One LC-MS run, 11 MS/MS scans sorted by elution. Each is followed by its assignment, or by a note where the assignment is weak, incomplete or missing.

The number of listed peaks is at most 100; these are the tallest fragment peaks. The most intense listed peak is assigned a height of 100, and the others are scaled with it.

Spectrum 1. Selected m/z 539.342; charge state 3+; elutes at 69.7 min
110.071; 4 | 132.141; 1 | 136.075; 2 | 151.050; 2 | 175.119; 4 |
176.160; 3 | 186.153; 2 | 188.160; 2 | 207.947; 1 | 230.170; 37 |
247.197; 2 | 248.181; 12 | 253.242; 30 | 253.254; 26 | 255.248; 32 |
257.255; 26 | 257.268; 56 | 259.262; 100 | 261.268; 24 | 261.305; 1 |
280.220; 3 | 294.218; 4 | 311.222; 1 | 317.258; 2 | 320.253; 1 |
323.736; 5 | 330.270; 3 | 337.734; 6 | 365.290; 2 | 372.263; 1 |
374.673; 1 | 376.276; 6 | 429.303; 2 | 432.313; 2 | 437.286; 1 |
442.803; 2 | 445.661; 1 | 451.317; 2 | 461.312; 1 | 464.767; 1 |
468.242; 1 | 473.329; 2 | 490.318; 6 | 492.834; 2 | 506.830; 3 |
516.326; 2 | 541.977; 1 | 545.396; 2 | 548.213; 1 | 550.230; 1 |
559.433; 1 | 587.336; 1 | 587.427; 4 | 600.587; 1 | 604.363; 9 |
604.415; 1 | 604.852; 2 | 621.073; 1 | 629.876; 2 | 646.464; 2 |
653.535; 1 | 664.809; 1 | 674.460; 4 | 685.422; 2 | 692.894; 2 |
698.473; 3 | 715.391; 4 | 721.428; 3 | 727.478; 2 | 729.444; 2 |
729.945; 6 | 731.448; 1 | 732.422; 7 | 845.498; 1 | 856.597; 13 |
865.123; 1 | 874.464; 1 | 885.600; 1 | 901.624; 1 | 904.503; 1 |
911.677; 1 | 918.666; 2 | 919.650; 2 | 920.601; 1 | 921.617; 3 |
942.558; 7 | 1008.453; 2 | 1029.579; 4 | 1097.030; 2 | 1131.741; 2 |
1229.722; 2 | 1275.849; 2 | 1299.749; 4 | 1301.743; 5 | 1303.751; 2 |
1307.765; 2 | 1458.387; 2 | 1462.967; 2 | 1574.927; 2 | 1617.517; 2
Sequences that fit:
#1 [+229.1629]-K[+229.1629]SPLQNNK[+229.1629] [strong, 90%]
Explained peaks:
230.170 intact tag
294.218 b1^2
337.734 b2^2
376.276 y1
442.803 b4^2
490.318 y2
506.830 b5^2
559.433 a1
587.336 y3-NH3
587.427 b1
604.363 y3
646.464 a2
674.460 b2
715.391 y4-NH3
732.422 y4
845.498 y5
942.558 y6
1029.579 y7

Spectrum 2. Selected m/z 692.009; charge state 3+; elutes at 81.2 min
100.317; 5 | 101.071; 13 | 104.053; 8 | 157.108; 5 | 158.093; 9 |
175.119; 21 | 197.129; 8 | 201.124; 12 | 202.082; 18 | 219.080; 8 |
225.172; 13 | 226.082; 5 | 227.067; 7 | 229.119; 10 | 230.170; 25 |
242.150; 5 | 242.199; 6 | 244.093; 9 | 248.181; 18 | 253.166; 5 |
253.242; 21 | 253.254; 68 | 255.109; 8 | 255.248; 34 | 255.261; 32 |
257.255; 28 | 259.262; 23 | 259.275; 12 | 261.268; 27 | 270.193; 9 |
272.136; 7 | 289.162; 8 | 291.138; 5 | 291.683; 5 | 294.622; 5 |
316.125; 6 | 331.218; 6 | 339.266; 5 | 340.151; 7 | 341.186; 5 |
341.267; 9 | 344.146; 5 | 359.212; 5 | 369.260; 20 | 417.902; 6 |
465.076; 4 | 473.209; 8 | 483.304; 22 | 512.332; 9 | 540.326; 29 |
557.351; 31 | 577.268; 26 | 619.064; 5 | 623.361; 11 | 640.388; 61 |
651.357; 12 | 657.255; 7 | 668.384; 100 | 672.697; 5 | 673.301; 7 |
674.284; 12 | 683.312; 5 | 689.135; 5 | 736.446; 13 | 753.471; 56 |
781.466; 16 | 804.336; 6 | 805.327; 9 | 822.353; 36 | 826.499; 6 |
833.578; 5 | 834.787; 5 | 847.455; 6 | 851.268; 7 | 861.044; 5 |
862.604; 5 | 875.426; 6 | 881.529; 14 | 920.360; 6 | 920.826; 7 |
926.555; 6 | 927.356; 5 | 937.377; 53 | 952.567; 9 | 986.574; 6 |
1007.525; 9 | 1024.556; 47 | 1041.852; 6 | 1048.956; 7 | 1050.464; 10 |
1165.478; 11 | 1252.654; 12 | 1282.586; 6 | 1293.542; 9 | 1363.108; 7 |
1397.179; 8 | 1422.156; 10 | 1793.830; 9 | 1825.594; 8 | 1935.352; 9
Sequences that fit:
#1 RIVNGQLQDIDMNSNSNR [very strong, 99%]
From protein: Hemicentin (MGAL_10B047027, A0A8B6FU41)
Explained peaks:
101.071 imm. Q
104.053 imm. M
157.108 y1-H2O
158.093 y1-NH3
175.119 y1
242.199 a2
253.166 b2-NH3
270.193 b2
272.136 y2-NH3
289.162 y2
316.125 internal-NSN
341.267 a3
344.146 internal-DID
369.260 b3
473.209 y4-NH3
483.304 b4
512.332 a5
540.326 b5
577.268 y5
640.388 a6
651.357 b6-NH3
668.384 b6
673.301 y6-H2O
674.284 y6-NH3
753.471 a7
781.466 b7
804.336 y7-H2O
805.327 y7-NH3
822.353 y7
920.360 y8-NH3
937.377 y8
1007.525 b9-NH3
1024.556 b9
1050.464 y9
1252.654 b11
1293.542 y11

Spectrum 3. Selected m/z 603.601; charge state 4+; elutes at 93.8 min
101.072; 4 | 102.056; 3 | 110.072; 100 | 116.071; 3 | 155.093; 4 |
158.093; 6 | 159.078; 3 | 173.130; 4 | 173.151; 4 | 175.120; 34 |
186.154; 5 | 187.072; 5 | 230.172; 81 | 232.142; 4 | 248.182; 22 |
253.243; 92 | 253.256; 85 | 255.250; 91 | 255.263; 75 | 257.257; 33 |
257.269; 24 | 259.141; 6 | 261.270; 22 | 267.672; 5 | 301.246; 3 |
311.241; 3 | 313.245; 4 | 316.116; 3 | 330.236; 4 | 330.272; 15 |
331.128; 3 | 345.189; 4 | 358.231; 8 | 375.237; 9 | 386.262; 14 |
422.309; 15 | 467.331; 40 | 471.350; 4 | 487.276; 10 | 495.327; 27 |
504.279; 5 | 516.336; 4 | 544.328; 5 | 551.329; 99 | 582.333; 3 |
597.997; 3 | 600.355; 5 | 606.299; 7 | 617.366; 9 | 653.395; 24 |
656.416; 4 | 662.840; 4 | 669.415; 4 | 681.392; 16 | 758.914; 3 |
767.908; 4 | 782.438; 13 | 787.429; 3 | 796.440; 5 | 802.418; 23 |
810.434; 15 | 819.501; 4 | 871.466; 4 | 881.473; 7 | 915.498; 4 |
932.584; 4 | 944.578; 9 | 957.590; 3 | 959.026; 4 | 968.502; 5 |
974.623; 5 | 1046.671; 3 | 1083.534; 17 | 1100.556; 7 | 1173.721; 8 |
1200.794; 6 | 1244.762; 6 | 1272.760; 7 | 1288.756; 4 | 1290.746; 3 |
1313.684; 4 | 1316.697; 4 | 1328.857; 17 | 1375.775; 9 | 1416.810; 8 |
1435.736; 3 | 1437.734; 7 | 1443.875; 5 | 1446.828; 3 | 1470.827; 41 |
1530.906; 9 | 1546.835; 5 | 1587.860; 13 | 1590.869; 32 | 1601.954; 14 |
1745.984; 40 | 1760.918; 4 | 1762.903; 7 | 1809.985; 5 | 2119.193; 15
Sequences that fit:
#1 HK[+229.1629]GEEASDQLLK[+229.1629]LETVR [very strong, 99%]
From protein: Vitellogenin (MGAL_10B083961, A0A8B6F3S5)
Explained peaks:
101.072 imm. Q
102.056 imm. E
110.072 imm. H
158.093 y1-NH3
175.120 y1
230.172 intact tag
267.672 b3-H2O^2
316.116 internal-GEE
331.128 internal-SDQ
375.237 y3
467.331 a2
495.327 b2
504.279 y4
544.328 internal-K[+229.1629]GE
606.299 b9^2
617.366 y5
653.395 a4
656.416 y9-NH3^2
662.840 b10^2
681.392 b4
782.438 a5
810.434 b5
881.473 b6
957.590 y6-NH3
959.026 y15^2
968.502 b7
974.623 y6
1083.534 b8
1200.794 y8
1328.857 y9
1443.875 y10
1530.906 y11
1601.954 y12

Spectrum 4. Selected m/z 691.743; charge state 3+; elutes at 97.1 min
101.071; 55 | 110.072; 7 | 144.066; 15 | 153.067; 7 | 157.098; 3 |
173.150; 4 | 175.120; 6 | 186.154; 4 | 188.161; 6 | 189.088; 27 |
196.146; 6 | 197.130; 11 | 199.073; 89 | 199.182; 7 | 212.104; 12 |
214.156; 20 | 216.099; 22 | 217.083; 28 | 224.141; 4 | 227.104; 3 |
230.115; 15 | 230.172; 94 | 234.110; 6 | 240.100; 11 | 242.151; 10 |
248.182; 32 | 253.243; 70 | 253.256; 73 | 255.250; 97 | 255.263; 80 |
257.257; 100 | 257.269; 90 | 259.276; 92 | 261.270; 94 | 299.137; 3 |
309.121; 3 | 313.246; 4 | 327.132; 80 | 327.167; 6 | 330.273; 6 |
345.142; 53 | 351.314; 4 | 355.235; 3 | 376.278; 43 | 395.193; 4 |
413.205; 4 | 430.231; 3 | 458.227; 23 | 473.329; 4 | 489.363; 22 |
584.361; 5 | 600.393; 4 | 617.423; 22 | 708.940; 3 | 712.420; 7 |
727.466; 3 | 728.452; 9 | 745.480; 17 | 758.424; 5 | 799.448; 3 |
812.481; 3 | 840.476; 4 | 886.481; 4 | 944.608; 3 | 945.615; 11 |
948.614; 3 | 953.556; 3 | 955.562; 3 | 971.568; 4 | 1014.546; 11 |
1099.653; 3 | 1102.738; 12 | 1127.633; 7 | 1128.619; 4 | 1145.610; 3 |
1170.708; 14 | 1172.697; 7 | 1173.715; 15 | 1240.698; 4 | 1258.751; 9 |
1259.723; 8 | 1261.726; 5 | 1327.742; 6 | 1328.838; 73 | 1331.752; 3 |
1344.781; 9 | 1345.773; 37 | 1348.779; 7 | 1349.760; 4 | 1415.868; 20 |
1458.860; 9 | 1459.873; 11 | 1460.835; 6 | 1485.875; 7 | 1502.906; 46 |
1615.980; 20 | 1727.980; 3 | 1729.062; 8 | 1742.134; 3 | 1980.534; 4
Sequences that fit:
#1 DTQLISSPEK[+229.1629]QQLK[+229.1629] [very strong, 99%]
From protein: Vitellogenin (MGAL_10B083961, A0A8B6F3S5)
Explained peaks:
101.071 imm. Q
189.088 a2
199.073 b2-H2O
217.083 b2
230.172 intact tag
327.132 b3-H2O
345.142 b3
355.235 internal-QLI
376.278 y1
430.231 a4
458.227 b4
489.363 y2
584.361 internal-PEK[+229.1629]
600.393 y3-NH3
617.423 y3
712.420 internal-PEK[+229.1629]Q
727.466 y4-H2O
728.452 y4-NH3
745.480 y4
1102.738 y5
1328.838 y7
1415.868 y8
1485.875 y9-NH3
1502.906 y9
1615.980 y10
1729.062 y11

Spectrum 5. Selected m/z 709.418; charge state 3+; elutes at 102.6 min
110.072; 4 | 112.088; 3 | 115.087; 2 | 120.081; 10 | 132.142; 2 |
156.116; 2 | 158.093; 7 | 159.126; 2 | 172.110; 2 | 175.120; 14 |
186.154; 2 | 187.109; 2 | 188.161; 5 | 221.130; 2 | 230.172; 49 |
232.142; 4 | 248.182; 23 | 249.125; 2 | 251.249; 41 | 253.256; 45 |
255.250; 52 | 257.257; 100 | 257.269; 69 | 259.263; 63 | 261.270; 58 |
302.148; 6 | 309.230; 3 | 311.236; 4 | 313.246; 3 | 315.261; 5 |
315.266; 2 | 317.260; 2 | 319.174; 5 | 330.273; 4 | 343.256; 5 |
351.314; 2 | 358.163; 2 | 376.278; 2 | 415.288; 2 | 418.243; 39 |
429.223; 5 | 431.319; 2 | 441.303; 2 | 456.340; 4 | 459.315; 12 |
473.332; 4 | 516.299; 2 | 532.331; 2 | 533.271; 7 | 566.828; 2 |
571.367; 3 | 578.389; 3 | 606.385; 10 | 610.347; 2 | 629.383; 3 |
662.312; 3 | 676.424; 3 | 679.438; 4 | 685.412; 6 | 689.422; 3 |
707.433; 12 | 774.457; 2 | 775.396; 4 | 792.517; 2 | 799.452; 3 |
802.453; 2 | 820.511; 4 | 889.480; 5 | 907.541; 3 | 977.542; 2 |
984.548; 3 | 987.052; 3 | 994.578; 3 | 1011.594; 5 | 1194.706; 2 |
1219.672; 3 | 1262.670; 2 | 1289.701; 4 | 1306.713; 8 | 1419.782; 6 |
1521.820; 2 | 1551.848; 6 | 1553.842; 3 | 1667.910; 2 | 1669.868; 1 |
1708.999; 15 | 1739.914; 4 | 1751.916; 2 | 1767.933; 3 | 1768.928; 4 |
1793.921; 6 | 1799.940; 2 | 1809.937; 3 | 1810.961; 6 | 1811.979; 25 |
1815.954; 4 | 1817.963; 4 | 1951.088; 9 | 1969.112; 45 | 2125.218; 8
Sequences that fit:
#1 [+229.1629]-KTFTLSSK[+229.1629]LEDVSGR [moderate, 70%]
#2 K[+229.1629]TFTLSSK[+229.1629]LEDVSGR [very weak, 25%]
Too few site-determining ions to place the modification firmly.
Explained peaks for the first candidate:
112.088 imm. R-NH3
120.081 imm. F
158.093 y1-NH3
175.120 y1
230.172 intact tag
232.142 y2
302.148 y3-NH3
319.174 y3
330.273 a1
358.163 internal-LED
418.243 y4
431.319 a2
441.303 b2-H2O
459.315 b2
532.331 internal-SSK[+229.1629]
533.271 y5
566.828 y8^2
578.389 a3
606.385 b3
610.347 y9^2
662.312 y6
676.424 b8^2
679.438 a4
689.422 b4-H2O
707.433 b4
775.396 y7
792.517 a5
820.511 b5
907.541 b6
977.542 b7-NH3
994.578 b7
1219.672 y9
1289.701 y10-NH3
1306.713 y10
1419.782 y11
1667.910 y13
1708.999 b11
1751.916 y14-NH3

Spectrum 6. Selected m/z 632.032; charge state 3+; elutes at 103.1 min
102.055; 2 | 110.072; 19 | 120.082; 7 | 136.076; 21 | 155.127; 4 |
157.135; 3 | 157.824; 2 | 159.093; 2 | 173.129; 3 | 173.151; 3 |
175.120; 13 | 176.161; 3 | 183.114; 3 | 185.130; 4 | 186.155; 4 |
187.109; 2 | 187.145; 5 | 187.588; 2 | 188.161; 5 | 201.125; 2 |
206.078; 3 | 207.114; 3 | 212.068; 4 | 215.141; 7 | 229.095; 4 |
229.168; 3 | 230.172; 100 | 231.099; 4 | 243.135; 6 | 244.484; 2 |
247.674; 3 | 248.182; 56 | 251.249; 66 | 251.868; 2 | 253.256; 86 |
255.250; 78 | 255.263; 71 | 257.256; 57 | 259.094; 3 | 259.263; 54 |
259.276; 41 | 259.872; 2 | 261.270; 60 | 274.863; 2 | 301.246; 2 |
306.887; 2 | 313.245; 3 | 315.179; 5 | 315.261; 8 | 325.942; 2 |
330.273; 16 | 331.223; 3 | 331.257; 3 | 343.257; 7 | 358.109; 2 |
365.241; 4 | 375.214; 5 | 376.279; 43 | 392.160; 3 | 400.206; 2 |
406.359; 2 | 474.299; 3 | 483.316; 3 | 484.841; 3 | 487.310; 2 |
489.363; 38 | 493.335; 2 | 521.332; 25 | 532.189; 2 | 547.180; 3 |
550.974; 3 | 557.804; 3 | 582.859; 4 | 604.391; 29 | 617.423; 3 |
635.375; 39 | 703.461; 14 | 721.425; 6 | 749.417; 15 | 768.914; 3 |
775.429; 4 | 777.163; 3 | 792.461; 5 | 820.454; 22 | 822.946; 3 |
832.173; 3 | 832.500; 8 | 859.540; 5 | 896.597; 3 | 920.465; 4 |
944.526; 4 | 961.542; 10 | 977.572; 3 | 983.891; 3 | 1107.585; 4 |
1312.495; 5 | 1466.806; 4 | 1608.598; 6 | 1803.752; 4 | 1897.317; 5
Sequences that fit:
#1 K[+229.1629]YNNALEEVDLK[+229.1629] [very strong, 99%]
From protein: Endoplasmic reticulum transmembrane protein (MGAL_10B048611, A0A8B6F1A7)
Explained peaks:
102.055 imm. E
136.076 imm. Y
230.172 intact tag
330.273 a1
375.214 b4^2
376.279 y1
392.160 internal-YNN
489.363 y2
493.335 a2
521.332 b2
604.391 y3
635.375 b3
703.461 y4
721.425 a4
749.417 b4
768.914 y11^2
792.461 a5
820.454 b5
832.500 y5
944.526 y6-NH3
961.542 y6

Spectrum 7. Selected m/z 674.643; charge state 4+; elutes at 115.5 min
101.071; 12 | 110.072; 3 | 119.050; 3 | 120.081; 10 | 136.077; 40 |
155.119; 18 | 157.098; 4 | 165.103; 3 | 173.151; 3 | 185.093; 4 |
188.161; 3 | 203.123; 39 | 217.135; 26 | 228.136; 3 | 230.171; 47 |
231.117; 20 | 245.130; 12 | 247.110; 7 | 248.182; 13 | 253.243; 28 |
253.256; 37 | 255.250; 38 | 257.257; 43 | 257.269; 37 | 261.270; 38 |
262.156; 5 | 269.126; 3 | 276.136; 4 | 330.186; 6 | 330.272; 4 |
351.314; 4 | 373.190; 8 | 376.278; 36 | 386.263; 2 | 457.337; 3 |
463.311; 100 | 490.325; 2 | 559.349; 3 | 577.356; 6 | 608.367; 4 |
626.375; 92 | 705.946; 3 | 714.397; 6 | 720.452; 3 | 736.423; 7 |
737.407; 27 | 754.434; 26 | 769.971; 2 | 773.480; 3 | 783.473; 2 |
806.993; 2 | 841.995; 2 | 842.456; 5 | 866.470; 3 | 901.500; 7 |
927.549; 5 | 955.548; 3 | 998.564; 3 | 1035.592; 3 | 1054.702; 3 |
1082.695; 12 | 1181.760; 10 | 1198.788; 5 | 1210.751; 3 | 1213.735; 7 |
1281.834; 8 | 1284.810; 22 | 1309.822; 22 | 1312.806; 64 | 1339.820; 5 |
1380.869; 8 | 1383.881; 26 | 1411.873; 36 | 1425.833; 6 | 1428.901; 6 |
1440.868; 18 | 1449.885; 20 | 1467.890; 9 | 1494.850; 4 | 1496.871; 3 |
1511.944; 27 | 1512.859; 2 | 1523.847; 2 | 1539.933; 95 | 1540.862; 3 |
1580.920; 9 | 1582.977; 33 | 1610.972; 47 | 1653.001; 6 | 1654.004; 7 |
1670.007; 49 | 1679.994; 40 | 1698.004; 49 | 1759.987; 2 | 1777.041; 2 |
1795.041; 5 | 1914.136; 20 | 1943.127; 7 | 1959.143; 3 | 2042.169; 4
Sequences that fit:
#1 VMVLRDQIK[+229.1629]VQASPFQYSK[+229.1629] [very strong, 99%]
From protein: Vitellogenin (MGAL_10B083961, A0A8B6F3S5)
Explained peaks:
101.071 imm. Q
120.081 imm. F
136.077 imm. Y
157.098 internal-SP-CO
185.093 internal-SP
203.123 a2
217.135 internal-PF-CO
228.136 internal-VQ
230.171 intact tag
231.117 b2
245.130 internal-PF
276.136 internal-FQ
330.186 b3
373.190 internal-PFQ
376.278 y1
457.337 internal-K[+229.1629]V
463.311 y2
608.367 y3-H2O
626.375 y3
714.397 b6
736.423 y4-H2O
737.407 y4-NH3
754.434 y4
842.456 b7
901.500 y5
927.549 y12^2
955.548 b8
998.564 y6
1035.592 b16^2
1284.810 a9
1312.806 b9
1383.881 a10
1411.873 b10
1511.944 a11
1539.933 b11
1582.977 a12
1610.972 b12
1670.007 a13
1679.994 b13-H2O
1698.004 b13
1777.041 b14-H2O

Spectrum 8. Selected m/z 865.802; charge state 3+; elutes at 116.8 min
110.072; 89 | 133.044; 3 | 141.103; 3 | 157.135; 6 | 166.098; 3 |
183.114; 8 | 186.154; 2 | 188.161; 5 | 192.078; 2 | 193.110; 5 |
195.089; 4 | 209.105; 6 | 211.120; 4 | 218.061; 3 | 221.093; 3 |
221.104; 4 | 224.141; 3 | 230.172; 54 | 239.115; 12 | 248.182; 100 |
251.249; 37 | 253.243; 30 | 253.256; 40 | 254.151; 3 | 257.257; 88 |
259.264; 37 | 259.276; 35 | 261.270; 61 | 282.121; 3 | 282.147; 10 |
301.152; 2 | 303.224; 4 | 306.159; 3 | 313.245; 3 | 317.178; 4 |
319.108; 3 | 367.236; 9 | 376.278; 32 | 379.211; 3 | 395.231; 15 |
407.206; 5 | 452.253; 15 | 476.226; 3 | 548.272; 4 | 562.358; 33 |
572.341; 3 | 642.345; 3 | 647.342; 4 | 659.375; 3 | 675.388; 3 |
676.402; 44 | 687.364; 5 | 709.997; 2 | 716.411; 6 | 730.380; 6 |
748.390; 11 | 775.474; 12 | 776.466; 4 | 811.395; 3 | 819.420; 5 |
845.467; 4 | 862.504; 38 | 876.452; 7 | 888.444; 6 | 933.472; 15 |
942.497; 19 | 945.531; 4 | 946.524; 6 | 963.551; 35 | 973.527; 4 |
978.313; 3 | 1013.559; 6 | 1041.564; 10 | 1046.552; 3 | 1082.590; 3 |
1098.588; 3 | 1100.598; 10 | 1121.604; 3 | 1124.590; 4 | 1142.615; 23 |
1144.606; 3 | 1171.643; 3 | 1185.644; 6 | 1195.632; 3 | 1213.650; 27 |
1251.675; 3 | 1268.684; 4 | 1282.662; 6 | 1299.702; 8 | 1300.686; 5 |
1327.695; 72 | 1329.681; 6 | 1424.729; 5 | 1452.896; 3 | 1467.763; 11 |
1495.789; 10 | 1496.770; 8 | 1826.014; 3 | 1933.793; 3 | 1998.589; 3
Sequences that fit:
#1 [+229.1629]-Q[-17.0265]VALGC[+57.0215]TVTANPAHTSVNWK[+229.1629] [moderate, 70%]
Explained peaks:
110.072 imm. H
133.044 imm. C(cam)
230.172 intact tag
301.152 internal-SVN
306.159 internal-PAH
319.108 internal-GC[+57.0215]T
376.278 y1
407.206 internal-PAHT
562.358 y2
659.375 y3-NH3
676.402 y3
775.474 y4
862.504 y5
942.497 b7
946.524 y6-NH3
963.551 y6
1041.564 b8
1082.590 y7-H2O
1142.615 b9
1171.643 y8
1195.632 b10-H2O
1213.650 b10
1251.675 y9-NH3
1299.702 a11
1327.695 b11
1495.789 b13

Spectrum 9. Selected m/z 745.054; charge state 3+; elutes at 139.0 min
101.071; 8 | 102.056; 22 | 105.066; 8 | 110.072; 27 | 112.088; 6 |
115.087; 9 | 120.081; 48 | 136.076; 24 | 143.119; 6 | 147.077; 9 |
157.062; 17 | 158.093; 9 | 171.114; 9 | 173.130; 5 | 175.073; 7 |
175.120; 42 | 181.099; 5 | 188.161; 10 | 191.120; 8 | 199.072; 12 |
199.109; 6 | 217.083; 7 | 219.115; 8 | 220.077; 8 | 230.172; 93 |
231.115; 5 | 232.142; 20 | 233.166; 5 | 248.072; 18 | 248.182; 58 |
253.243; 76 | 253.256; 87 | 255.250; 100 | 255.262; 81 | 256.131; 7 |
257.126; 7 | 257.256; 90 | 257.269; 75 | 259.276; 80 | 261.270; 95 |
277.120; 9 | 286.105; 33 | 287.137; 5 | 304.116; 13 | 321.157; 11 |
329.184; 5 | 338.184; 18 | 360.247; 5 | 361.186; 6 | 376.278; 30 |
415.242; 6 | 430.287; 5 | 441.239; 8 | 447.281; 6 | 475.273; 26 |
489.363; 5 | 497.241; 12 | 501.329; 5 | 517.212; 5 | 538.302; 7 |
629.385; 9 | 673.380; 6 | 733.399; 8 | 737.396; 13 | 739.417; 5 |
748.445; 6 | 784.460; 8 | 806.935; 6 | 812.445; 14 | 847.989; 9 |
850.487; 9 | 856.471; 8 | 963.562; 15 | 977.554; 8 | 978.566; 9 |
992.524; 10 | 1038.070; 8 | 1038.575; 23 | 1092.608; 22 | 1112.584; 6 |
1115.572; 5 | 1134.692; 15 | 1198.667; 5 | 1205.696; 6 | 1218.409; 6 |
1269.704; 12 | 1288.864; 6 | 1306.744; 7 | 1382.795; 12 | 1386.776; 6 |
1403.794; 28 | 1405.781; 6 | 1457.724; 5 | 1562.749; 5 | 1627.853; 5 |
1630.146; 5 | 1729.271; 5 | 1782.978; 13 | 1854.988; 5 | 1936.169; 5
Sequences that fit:
#1 SSEFAVFSEDGK[+229.1629]VFIEGR [strong, 90%]
Explained peaks:
102.056 imm. E
112.088 imm. R-NH3
120.081 imm. F
147.077 a2
157.062 b2-H2O
158.093 y1-NH3
175.073 b2
175.120 y1
181.099 y3^2
230.172 intact tag
232.142 y2
286.105 b3-H2O
304.116 b3
361.186 y3
733.399 y11^2
806.935 y12^2
856.471 y13^2
1134.692 y8
1782.978 y14

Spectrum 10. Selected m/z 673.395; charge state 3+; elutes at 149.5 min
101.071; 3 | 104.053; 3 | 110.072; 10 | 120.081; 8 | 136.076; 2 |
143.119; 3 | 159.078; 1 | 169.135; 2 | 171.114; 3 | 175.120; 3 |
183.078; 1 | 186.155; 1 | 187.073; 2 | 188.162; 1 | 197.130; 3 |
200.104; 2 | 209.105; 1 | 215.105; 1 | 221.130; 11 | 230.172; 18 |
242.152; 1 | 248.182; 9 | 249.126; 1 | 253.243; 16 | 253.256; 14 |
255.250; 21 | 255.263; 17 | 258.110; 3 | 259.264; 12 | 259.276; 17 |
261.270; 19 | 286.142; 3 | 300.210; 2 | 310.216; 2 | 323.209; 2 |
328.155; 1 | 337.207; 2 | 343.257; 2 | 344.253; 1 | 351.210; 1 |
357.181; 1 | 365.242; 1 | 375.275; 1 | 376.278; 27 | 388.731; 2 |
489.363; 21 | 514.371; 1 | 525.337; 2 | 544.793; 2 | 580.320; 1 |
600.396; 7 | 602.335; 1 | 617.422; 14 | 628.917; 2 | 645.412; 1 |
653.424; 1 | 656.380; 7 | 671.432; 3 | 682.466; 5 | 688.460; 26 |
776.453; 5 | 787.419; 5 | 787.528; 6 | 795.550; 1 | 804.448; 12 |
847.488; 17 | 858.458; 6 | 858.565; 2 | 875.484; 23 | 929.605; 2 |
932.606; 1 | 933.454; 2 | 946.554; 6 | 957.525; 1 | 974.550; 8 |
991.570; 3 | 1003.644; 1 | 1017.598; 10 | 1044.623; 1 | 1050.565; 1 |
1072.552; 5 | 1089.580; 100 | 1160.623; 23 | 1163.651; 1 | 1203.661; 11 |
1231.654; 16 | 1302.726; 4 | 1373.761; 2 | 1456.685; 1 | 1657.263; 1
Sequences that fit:
#1 [+229.1629]-RGVMMAVDAAVAQLK[+229.1629] [moderate, 75%]
Explained peaks:
101.071 imm. Q
104.053 imm. M
143.119 internal-AV-CO
159.078 internal-DA-CO
171.114 internal-AV
187.073 internal-DA
200.104 internal-AQ
215.105 internal-VD
230.172 intact tag
242.152 internal-QL
258.110 internal-DAA
286.142 internal-AVD
337.207 b4^2
357.181 internal-AVDA
376.278 y1
489.363 y2
514.371 a3
525.337 b3-NH3
600.396 y3-NH3
617.422 y3
656.380 b4-NH3
671.432 y4-NH3
688.460 y4
776.453 a5
787.419 b5-NH3
787.528 y5
804.448 b5
847.488 a6
858.458 b6-NH3
858.565 y6
875.484 b6
929.605 y7
946.554 a7
957.525 b7-NH3
974.550 b7
1044.623 y8
1072.552 b8-NH3
1089.580 b8
1160.623 b9
1203.661 a10
1231.654 b10

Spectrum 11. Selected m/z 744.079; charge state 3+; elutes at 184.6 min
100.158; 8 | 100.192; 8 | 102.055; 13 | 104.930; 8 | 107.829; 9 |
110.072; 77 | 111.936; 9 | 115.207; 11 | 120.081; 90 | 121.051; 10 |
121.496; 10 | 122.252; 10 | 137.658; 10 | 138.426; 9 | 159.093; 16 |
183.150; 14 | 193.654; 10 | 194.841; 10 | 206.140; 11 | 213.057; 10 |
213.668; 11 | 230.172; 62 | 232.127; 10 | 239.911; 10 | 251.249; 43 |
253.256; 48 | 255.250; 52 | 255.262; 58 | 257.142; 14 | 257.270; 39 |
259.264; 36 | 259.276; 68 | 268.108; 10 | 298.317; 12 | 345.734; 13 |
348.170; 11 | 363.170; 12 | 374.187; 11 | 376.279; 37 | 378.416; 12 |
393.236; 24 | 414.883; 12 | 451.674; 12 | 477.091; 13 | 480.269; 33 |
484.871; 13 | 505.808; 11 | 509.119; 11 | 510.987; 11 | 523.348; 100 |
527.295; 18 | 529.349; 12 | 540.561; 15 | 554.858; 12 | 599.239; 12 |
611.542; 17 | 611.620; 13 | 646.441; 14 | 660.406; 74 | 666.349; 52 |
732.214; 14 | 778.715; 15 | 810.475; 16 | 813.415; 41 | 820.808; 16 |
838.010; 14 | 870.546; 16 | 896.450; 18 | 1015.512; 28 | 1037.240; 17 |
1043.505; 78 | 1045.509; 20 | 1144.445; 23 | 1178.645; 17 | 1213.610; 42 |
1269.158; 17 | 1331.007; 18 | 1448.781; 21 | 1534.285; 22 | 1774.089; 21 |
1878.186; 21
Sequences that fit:
#1 [+229.1629]-YSWFTEIGFPIHFK[+229.1629] [very strong, 99%]
From protein: Vitellogenin (MGAL_10B083961, A0A8B6F3S5)
Explained peaks:
102.055 imm. E
110.072 imm. H
120.081 imm. F
159.093 imm. W
230.172 intact tag
376.279 y1
393.236 b1
480.269 b2
523.348 y2
660.406 y3
666.349 b3
813.415 b4
870.546 y5
896.450 b5-H2O
1015.512 a6
1043.505 b6
1213.610 b8

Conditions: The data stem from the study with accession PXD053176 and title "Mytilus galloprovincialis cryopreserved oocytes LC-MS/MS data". Sample origin: Mytilus galloprovincialis. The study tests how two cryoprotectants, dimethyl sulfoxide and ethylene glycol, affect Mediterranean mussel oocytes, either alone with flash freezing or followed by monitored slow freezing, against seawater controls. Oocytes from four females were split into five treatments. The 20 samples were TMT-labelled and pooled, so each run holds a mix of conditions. Experimental condition: material: oocytes; multiplexed conditions: seawater control, DMSO 1.5 M, ethylene glycol 1.5 M, each cryoprotectant with flash freezing or monitored slow freezing; fraction: 8. Enzyme: trypsin. Spectra were acquired on LTQ Orbitrap Elite.